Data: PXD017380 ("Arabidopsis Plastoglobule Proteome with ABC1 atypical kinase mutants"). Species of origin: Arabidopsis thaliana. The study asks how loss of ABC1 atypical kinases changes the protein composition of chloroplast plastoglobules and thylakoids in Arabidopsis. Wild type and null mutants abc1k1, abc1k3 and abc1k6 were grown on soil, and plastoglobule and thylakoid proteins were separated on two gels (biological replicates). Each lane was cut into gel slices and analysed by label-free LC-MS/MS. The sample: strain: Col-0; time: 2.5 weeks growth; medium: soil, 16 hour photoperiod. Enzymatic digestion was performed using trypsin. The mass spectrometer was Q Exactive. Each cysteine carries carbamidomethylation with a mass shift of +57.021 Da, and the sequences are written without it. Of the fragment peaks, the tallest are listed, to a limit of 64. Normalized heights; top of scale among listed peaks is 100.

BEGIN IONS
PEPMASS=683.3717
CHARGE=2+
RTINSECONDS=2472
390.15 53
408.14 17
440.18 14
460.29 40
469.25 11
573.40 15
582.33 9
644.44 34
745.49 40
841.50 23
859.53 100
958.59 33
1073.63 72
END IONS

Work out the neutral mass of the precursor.
Computed: 1364.729 Da. Method: (m/z − 1.00728) × 2.

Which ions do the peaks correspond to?
573.40 (y5) | 644.44 (y6 +A) | 745.49 (y7 +T) | 859.53 (y8 +N) | 958.59 (y9 +V) | 1073.63 (y10 +D) | 408.14 (b3 +EYD)

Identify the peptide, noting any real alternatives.
1. EYDVNTAISLLK - firm

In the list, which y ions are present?
y5, y6, y7, y8, y9 and y10.

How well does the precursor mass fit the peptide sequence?
The calculated m/z equals 683.3666; accordingly, the error equals +7.4 ppm.

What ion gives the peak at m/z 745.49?
What appears at m/z 745.49 is y7, namely the last 7 residues (TAISLLK), charge 1+.

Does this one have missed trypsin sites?
The peptide contains none.